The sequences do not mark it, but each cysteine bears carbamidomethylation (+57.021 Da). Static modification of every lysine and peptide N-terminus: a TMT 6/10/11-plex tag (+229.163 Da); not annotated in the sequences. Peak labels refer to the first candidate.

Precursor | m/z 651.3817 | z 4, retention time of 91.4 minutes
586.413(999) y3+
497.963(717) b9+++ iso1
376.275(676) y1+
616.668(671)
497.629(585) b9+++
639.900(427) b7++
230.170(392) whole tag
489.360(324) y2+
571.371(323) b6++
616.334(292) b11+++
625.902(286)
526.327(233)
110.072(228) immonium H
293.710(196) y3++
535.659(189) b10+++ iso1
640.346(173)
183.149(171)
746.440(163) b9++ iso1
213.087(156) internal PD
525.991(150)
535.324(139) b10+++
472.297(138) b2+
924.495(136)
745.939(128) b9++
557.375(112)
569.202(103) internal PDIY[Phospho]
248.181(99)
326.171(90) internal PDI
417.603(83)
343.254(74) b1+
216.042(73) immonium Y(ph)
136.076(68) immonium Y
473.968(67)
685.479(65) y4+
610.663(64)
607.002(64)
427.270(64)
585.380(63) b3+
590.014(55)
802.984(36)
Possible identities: {"IEIAQKHPDIY[Phospho]AVPIK": "99%"}
Modified residues: phosphorylation on Y11; Elemental formula: C110[13C]12H200N24[15N]3O32P; Precursor mass error: +2.8 ppm; Explained intensity: 73%; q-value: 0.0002; Source protein: Tight junction protein 2 (TJP2, Q9UDY2); Position in protein: 1108-1123; Taxon: Homo sapiens; Precursor neutral mass: 2601.498 Da

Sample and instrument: Sample: Homo sapiens. The sample: material: epithelial cells; health: HER2-positive breast cancer; extract: phosphotyrosine immunoprecipitation and IMAC phosphopeptide enrichment. Digestion enzyme: trypsin. Tandem mass spectra were obtained on Q Exactive by means of HCD fragmentation.